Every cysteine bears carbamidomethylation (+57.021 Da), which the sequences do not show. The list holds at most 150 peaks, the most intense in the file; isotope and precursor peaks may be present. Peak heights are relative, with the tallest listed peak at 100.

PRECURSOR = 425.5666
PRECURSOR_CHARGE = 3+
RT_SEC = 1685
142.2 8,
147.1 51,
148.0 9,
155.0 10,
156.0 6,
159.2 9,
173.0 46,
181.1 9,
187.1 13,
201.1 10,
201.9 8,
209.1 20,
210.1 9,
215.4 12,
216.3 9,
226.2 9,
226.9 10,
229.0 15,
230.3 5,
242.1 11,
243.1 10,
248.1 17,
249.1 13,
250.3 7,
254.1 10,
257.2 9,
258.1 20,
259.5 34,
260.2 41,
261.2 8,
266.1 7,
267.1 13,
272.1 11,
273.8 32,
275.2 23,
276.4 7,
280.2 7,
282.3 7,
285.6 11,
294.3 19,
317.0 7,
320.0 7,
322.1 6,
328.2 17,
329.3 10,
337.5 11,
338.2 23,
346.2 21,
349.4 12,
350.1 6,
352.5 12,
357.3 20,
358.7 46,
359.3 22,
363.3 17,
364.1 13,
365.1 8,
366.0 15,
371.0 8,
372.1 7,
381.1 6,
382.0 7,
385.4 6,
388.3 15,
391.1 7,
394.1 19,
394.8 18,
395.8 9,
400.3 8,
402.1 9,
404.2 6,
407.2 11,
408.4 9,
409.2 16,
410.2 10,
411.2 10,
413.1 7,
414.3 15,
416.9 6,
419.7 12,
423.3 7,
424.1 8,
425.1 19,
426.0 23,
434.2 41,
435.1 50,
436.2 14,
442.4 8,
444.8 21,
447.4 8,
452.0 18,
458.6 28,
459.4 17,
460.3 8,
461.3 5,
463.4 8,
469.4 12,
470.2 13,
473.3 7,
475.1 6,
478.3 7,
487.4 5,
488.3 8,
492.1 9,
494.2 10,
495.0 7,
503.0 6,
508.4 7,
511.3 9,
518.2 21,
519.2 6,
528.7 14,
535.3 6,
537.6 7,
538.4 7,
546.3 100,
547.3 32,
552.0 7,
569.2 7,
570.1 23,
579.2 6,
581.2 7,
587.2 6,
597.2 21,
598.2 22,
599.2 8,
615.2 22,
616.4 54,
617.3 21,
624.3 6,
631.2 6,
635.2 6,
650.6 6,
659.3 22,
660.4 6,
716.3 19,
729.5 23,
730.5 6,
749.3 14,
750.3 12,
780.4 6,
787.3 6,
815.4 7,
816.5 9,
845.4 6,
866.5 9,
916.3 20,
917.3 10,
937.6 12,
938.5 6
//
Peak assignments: y1 +K at 147.1; y2 +L at 260.2; y3 +V at 359.3; y4 +E at 488.3; y6 +GA at 616.4; y7 +I at 729.5; y8 +H at 866.5; y8++ at 434.2; y9 +A at 937.6; y9++ at 469.4; b2 +AE at 201.1; b3 +H at 338.2; b4 +A at 409.2; b5 +H at 546.3; b5++ at 273.8; b6 +I at 659.3; b7 +G at 716.3; b7++ at 358.7; a2 at 173.0; b5 13C at 547.3; y6 13C at 617.3; b6 13C at 660.4; y7 13C at 730.5; y9 13C at 938.5
Proposed peptides:
* AEHAHIGAEVLK (prob. 0.99)
PTMs: none
Chemical formula: C56H91N17O17
Error: +0.1 ppm
Cleavages seen: 10 of 11
Protein match: HDIG domain protein (HMPREF0389_01446, D6GTK8)
Location: 54-65
Neutral mass: 1273.678 Da
Order taken from the database: A1-E2

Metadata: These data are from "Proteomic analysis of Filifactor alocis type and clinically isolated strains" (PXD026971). Species sampled: Filifactor alocis. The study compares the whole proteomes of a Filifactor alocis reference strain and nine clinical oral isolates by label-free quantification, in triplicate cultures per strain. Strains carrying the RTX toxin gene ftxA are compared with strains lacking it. Cleaved with trypsin. Setup: Orbitrap Fusion, HCD. Low-resolution MS/MS; allow 0.5 m/z on fragment masses.